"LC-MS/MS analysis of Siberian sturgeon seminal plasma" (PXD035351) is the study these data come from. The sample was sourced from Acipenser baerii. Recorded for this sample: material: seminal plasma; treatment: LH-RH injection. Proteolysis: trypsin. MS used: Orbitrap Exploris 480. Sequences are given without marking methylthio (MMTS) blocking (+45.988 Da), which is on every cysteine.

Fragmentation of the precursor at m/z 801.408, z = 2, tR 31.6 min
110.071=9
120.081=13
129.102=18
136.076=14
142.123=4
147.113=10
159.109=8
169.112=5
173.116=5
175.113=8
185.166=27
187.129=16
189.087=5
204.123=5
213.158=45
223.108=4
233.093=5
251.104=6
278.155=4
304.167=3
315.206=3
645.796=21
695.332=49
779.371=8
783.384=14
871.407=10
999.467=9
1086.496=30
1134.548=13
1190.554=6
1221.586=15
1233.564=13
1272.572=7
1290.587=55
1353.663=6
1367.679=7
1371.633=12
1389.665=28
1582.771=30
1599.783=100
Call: VLVGFSQNLHHSTY (highly likely)
Modified residues: none
Theoretical neutral mass: 1600.7998 Da
Backbone bonds with an ion: 6 of 13
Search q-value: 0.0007
Precursor neutral mass: 1600.801 Da
Termini: one end was not made by the enzyme
Residues whose order the peaks leave open: V1-L2, N8-Y14
Fragment matches:
110.071=9 (Imm-H)
120.081=13 (Imm-F)
129.102=18 (unknown)
136.076=14 (Imm-Y)
142.123=4 (unknown)
147.113=10 (unknown)
159.109=8 (unknown)
169.112=5 (unknown)
173.116=5 (unknown)
175.113=8 (unknown)
185.166=27 (a2)
187.129=16 (unknown)
189.087=5 (int(ST))
204.123=5 (unknown)
213.158=45 (b2)
223.108=4 (unknown)
233.093=5 (unknown)
251.104=6 (unknown)
278.155=4 (unknown)
304.167=3 (int(VGF))
315.206=3 (unknown)
645.796=21 (y11^2)
695.332=49 (y12^2)
779.371=8 (unknown)
783.384=14 (unknown)
871.407=10 (y7)
999.467=9 (y8)
1086.496=30 (y9)
1134.548=13 (unknown)
1190.554=6 (unknown)
1221.586=15 (unknown)
1233.564=13 (y10)
1272.572=7 (y11-H2O)
1290.587=55 (y11)
1353.663=6 (unknown)
1367.679=7 (unknown)
1371.633=12 (y12-H2O)
1389.665=28 (y12)
1582.771=30 (unknown)
1599.783=100 (unknown)